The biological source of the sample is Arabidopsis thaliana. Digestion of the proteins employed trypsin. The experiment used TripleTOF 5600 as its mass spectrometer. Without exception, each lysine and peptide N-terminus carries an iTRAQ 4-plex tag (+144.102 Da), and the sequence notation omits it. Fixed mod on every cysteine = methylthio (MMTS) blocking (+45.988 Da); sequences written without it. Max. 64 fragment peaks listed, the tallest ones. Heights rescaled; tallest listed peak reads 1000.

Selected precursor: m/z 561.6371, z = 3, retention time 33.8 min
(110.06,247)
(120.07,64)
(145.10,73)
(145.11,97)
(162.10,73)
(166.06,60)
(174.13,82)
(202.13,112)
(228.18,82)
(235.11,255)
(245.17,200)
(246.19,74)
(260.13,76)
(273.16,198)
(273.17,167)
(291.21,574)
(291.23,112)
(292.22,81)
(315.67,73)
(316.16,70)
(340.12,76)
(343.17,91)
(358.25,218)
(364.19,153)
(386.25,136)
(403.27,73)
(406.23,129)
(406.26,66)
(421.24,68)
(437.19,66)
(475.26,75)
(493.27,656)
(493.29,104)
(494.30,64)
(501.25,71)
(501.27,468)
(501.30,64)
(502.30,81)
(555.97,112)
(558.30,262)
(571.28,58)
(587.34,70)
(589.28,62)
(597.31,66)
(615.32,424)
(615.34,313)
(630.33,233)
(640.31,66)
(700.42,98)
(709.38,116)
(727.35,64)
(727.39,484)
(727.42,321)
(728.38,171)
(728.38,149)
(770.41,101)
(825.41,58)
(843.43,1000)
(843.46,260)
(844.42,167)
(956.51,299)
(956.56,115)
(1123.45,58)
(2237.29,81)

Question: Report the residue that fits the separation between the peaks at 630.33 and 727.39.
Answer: It works out to 97.06, which fits proline (P) (residue mass 97.05).

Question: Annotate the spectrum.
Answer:
m/z 145.11: cleaved tag
m/z 174.13: a1+
m/z 202.13: b1+
m/z 273.17: b2+
m/z 315.67: y4++
m/z 340.12: int HSD
m/z 358.25: a3+
m/z 364.19: y5++
m/z 386.25: b3+
m/z 406.23: y2+
m/z 475.26: y3-H2O+
m/z 493.27: y3+
m/z 501.27: b4+
m/z 555.97: p-NH3+++
m/z 558.30: b5+
m/z 597.31: b6-H2O+
m/z 615.32: b6+
m/z 630.33: y4+
m/z 640.31: y11-H2O++
m/z 709.38: y5-H2O+
m/z 727.39: y5+
m/z 825.41: b8-H2O+
m/z 843.43: b8+
m/z 956.51: b9+

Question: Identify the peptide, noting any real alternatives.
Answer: GALDGGLDIPHSDK, 0.99

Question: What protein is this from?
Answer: Large ribosomal subunit protein uL18z (RPL5A, Q8LBI1), residues 164 to 177; number of other genes with the same peptide: 5.